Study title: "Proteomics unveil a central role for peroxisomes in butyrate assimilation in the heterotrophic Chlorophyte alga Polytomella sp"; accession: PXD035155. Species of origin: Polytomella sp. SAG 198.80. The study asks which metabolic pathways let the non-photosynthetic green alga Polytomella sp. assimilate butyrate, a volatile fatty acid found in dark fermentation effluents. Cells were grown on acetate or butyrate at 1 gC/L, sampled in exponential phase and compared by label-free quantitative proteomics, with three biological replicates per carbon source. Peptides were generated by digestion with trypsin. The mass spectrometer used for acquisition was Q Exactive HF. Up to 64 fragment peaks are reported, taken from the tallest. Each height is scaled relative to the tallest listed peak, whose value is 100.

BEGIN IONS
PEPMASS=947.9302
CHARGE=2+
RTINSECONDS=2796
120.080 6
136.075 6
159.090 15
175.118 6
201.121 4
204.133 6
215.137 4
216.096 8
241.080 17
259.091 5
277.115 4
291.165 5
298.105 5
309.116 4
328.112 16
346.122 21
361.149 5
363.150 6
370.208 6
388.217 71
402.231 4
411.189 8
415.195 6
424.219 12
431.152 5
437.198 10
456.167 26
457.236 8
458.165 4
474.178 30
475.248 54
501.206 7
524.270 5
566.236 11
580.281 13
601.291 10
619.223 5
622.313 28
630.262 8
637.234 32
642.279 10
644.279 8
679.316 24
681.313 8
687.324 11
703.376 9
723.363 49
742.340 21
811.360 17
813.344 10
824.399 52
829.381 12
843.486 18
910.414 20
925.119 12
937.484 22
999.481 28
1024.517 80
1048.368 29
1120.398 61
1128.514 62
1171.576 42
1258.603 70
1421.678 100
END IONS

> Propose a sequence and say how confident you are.
[+42.0106]-SESQYSFSLTTFSPSGK [99%]

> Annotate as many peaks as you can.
{"y2": 204.133, "y3": 291.165, "y4": 388.217, "y5": 475.248, "y6": 622.313, "y7": 723.363, "y8": 824.399, "y9": 937.484, "y10": 1024.517, "y11": 1171.576, "y12": 1258.603, "y13": 1421.678, "b2": 259.091, "b3": 346.122, "b4": 474.178, "b5": 637.234, "y4-18": 370.208, "y5-18": 457.236, "b2-18": 241.080, "b3-18": 328.112, "b4-18": 456.167, "b5-18": 619.223, "int(SL)": 201.121, "int(LT)": 215.137, "int(SQ)": 216.096, "int(TTFS)": 437.198, "immonium F": 120.080, "immonium Y": 136.075}